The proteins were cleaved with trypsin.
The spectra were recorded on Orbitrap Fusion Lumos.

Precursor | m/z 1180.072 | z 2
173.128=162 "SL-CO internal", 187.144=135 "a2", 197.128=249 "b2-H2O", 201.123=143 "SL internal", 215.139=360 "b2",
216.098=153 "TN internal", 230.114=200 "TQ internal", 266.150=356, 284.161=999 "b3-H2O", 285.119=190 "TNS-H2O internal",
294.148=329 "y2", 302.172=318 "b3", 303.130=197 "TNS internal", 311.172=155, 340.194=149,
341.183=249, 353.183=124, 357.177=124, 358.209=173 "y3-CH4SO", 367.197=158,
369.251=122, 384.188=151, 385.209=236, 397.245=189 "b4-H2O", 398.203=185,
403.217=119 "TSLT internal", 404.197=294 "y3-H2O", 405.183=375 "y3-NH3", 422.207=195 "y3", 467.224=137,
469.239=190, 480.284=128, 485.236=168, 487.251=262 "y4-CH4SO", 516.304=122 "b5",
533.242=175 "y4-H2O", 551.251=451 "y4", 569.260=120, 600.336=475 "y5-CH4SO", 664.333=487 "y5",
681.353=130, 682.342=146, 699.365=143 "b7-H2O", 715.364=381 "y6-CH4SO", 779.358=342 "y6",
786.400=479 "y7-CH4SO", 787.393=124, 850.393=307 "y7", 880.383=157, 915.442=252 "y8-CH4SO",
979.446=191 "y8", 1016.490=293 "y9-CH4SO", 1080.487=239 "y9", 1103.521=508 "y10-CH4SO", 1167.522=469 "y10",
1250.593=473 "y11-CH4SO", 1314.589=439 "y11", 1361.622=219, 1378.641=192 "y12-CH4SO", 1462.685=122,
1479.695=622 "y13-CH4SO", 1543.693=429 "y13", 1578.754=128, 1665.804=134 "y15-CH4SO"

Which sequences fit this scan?
#1 LTSLTNSVTQFSTEADLEQM(+15.99)K [firm]

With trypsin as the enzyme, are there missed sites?
Count: 0.

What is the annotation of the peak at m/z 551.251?
It is y4 at m/z 551.251: the last 4 residues (EQMK), charge 1+.

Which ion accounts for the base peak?
Peak at m/z 284.161, assigned b3-H2O: the first 3 residues (LTS), charge 1+ after loss of water.

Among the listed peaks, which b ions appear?
b2, b3 and b5.